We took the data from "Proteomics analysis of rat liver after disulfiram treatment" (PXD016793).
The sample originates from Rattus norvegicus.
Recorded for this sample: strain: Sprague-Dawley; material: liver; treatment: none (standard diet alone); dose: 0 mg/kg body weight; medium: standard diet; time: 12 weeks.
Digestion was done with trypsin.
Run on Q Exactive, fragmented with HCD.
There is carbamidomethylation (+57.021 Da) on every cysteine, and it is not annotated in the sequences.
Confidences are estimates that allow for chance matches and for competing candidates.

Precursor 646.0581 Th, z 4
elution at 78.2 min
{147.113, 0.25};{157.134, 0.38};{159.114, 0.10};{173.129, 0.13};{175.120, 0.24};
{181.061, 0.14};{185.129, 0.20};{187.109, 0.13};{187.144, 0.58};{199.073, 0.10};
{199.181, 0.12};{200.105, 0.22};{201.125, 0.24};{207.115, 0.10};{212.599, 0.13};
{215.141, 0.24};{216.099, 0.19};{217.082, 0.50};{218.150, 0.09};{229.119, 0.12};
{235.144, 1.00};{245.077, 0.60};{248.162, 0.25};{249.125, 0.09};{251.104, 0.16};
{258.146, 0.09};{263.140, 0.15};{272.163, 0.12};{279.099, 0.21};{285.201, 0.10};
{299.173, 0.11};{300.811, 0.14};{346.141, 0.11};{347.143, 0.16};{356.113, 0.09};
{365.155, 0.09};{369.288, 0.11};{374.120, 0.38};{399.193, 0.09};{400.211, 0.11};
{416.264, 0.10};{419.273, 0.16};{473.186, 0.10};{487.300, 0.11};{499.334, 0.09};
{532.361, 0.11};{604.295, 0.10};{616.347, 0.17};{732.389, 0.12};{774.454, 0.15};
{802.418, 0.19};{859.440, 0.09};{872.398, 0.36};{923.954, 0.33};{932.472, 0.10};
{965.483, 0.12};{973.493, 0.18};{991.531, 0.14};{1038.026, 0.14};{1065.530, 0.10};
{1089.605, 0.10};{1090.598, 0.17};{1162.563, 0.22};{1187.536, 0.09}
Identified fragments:
147.113  y1+
235.144  a2+
258.146  y2-H2O+
263.140  b2+
356.113  int DEE-H2O
374.120  int DEE
473.186  int DEEV
604.295  y5+
732.389  y6+
859.440  y15++
923.954  y16++
932.472  y8+
973.493  y17++
1162.563  y10+
Candidate: VYDEEVEDQALKTEAEKAEQEK
Match confidence: fairly confident
Mods: none | Molecular formula: C109H173N27O45 | Mass error: -1.8 ppm | Matched intensity: 27% | Cleavages seen: 9 of 21 | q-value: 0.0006 | Neutral mass: 2580.203 Da